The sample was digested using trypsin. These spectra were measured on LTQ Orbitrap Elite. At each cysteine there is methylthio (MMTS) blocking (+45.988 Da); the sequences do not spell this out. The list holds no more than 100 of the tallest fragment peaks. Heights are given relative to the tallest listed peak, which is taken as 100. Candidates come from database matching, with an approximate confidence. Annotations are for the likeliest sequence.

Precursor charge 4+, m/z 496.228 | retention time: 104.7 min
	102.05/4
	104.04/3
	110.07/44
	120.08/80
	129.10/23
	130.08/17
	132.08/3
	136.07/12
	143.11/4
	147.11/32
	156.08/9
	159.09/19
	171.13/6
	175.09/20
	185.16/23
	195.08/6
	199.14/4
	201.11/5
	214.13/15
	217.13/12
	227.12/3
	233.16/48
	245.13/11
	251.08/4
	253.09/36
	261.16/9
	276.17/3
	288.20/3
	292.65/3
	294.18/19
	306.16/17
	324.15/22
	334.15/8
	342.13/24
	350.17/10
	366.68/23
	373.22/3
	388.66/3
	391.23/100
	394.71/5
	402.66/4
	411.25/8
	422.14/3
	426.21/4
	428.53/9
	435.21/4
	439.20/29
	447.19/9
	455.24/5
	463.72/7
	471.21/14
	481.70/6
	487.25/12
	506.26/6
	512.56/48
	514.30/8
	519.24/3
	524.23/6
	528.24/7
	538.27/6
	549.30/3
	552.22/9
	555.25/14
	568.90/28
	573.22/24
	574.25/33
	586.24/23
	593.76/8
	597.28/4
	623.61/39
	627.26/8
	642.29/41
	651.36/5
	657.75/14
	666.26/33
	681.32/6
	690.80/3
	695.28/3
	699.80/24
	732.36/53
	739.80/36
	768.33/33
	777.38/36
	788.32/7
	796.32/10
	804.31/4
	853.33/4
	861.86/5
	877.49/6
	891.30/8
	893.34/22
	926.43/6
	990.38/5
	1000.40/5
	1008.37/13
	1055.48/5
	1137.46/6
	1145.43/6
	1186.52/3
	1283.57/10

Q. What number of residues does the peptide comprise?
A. Peptide length = 16 residues.

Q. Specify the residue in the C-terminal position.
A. The residue is lysine (K).

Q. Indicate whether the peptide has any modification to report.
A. Negative.

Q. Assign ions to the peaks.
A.
- 147.11: y1+
- 294.18: y2+
- 391.23: y3+
- 506.26: y4+
- 732.36: y6+
- 366.68: y6++
- 435.21: y7++
- 926.43: y8+
- 463.72: y8++
- 1055.48: y9+
- 528.24: y9++
- 1186.52: y10+
- 593.76: y10++
- 623.61: y15+++
- 261.16: b2+
- 796.32: b13++
- 373.22: y3-H2O+
- 519.24: y9-H2O++
- 233.16: a2+
- 102.05: E immonium
- 110.07: H immonium
- 120.08: F immonium

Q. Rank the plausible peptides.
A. LFMQEFMEGHPEDPFK (prob. 99%)